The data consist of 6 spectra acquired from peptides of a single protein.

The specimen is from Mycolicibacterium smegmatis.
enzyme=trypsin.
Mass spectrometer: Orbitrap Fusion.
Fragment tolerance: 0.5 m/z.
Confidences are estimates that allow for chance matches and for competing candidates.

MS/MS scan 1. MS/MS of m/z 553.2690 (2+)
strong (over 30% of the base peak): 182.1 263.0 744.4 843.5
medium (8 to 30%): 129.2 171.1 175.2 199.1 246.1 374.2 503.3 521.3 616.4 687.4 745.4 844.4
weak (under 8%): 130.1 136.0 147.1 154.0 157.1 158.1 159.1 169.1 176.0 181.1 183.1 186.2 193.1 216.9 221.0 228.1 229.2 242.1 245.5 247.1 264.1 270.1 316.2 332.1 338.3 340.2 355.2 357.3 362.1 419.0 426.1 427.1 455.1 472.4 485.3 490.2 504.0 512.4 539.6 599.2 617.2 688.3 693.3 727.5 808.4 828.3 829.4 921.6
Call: DM[Oxidation]VGALEQAR [confident]
Fragment ions: y1-18 (157.1), y1-17 (158.1), y1 (175.2), y2-17 (229.2), y2 (246.1), b2 (263.0), y3-17 (357.3), b3 (362.1), y3 (374.2), y4-18 (485.3), b5 (490.2), y4 (503.3), y5 (616.4), y5 M+1 (617.2), y6 (687.4), y6 M+1 (688.3), y7-17 (727.5), y7 (744.4), y7 M+1 (745.4), y8 (843.5), y8 M+1 (844.4)

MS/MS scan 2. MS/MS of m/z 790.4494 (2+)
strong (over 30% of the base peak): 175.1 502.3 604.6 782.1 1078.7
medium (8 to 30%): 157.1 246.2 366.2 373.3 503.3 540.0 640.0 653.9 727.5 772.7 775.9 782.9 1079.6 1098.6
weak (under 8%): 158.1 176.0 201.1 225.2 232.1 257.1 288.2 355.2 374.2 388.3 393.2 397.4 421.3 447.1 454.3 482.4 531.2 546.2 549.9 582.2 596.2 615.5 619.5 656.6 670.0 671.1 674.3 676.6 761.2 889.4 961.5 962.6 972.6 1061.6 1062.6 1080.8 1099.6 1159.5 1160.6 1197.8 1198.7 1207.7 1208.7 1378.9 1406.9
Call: RLIVHSSVADEVVR [confident]
Fragment ions: y1-18 (157.1), y1 (175.1), b3-17 (366.2), y3 (373.3), y3 M+1 (374.2), b4 (482.4), y4 (502.3), y4 M+1 (503.3), b10^2+ (540.0), y10^2+ (549.9), b11^2+ (604.6), b5 (619.5), b12^2+ (653.9), y9 (961.5), b10-17 (1061.6), b10-17 M+1 (1062.6), b10 (1078.7), b10 M+1 (1079.6), y10 (1098.6), y10 M+1 (1099.6), b11 (1207.7), b11 M+1 (1208.7), y13-17 (1406.9)

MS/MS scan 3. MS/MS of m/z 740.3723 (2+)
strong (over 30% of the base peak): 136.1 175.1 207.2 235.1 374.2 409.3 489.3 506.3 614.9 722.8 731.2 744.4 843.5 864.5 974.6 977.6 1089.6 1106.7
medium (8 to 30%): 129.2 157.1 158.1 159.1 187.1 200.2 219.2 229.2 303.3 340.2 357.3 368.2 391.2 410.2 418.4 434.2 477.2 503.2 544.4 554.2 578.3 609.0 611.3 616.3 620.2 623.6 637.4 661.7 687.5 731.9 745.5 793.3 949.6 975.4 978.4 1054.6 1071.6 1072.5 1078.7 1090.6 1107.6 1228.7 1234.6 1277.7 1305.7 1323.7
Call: AYRDMVGALEQAR [confident]
Fragment ions: Y immonium (136.1), y1-18 (157.1), y1-17 (158.1), y1 (175.1), a2 (207.2), y2-17 (229.2), b2 (235.1), y3-17 (357.3), y3 or b3-17 (374.2), b3 (391.2), b4-17 or b9^2+ (489.3), y4 (503.2), b4 (506.3), y5 (616.3), b5-17 (620.2), y11^2+ (623.6), b5 (637.4), y6 (687.5), precursor-18^2+ (731.2), y7 (744.4), y7 M+1 (745.5), b7 (793.3), y8 (843.5), b8 (864.5), y9 (974.6), b9 (977.6), b9 M+1 (978.4), y10-18 (1071.6), y10-17 (1072.5), y10 (1089.6), y10 M+1 (1090.6), b10 (1106.7), b10 M+1 (1107.6), y11-17 (1228.7), b11 (1234.6), a12 (1277.7), b12 (1305.7)

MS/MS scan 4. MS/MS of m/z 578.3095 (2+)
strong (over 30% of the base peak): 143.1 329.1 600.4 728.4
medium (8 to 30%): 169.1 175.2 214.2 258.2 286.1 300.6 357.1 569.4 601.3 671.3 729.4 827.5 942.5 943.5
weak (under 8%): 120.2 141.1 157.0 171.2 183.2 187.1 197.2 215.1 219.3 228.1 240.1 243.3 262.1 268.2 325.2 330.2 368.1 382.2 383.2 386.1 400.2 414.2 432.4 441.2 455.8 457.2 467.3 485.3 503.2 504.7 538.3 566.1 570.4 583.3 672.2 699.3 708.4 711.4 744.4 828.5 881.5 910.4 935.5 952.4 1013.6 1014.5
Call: AAADVGAPAAVSR [confident]
Fragment ions: b2 (143.1), y1 (175.2), b3-17 (197.2), b3 (214.2), y2 (262.1), y6^2+ (300.6), b4 (329.1), a5 (400.2), y4 (432.4), a6 (457.2), b6-18 (467.3), b6 (485.3), y5 (503.2), b7-18 (538.3), precursor-18^2+ (569.4), y6-17 (583.3), y6 (600.4), y6 M+1 (601.3), y7 (671.3), y7 M+1 (672.2), y8-17 (711.4), y8 (728.4), y8 M+1 (729.4), y9 (827.5), y9 M+1 (828.5), y10 (942.5), y10 M+1 (943.5), y11 (1013.6), y11 M+1 (1014.5)

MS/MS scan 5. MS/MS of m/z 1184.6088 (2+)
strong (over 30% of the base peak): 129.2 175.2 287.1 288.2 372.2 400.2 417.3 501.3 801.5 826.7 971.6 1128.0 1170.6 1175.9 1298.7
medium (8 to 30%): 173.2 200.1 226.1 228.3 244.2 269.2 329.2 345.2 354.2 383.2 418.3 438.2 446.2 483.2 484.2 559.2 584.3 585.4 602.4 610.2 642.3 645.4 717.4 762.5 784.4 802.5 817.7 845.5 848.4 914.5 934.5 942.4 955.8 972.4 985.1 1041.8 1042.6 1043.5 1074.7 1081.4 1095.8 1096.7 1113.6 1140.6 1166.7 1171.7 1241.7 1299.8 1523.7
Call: TANITTDKPQGAGAAGLPTADELR [confident]
Fragment ions: b2 (173.2), y1 (175.2), b3-18 (269.2), b3 (287.1), a4 (372.2), b4-17 (383.2), b4 (400.2), y3 (417.3), y3 M+1 (418.3), b5-18 (483.2), b5 (501.3), b6-18 (584.3), b6 (602.4), b7 (717.4), y16^2+ (762.5), y7-17 or b17^2+ (784.4), y7 (801.5), y7 M+1 (802.5), y17^2+ (826.7), b8 (845.5), y8 (914.5), y19^2+ (934.5), b9 (942.4), y9 (971.6), y9 M+1 (972.4), y20^2+ (985.1), y21^2+ (1041.8), y10 (1042.6), y10 M+1 (1043.5), y11 (1113.6), y12 (1170.6), y12 M+1 (1171.7), precursor-18^2+ (1175.9), y13 (1241.7), y14 (1298.7), y14 M+1 (1299.8), y16 (1523.7)

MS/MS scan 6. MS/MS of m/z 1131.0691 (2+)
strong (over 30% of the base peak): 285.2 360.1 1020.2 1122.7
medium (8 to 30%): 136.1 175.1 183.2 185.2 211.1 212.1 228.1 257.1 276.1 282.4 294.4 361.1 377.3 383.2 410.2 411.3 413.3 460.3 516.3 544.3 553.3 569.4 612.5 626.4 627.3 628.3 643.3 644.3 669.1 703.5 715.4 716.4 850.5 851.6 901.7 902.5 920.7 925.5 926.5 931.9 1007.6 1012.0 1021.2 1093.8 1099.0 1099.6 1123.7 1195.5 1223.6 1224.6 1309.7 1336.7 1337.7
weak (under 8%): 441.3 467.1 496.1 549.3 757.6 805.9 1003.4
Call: RATNTVNYSSELPLAQGVHFG [confident]
Fragment ions: Y immonium (136.1), b2-17 (211.1), b2 (228.1), y3 (360.1), y3 M+1 (361.1), y4-18 (441.3), y5 or a5 (516.3), b5 (544.3), b6-17 (626.4), y6-17 (627.3), b6 (643.3), y6 (644.3), y7 (715.4), y7 M+1 (716.4), b7 (757.6), b8-18 (902.5), y9 (925.5), b9 (1007.6), b19^2+ (1020.2), a11 (1195.5), b11 (1223.6), b11 M+1 (1224.6), b12 (1336.7)

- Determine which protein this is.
  aldehyde dehydrogenase (NAD(+)) (pcd, I7G4T8).

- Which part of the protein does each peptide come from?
  TANITTDKPQGAGAAGLPTADELR (2-25), AAADVGAPAAVSR (223-235), RLIVHSSVADEVVR (321-334), AYRDMVGALEQAR (363-375), DMVGALEQAR (366-375), RATNTVNYSSELPLAQGVHFG (507-527).

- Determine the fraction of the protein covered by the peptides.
  85 out of 527 residues (16%).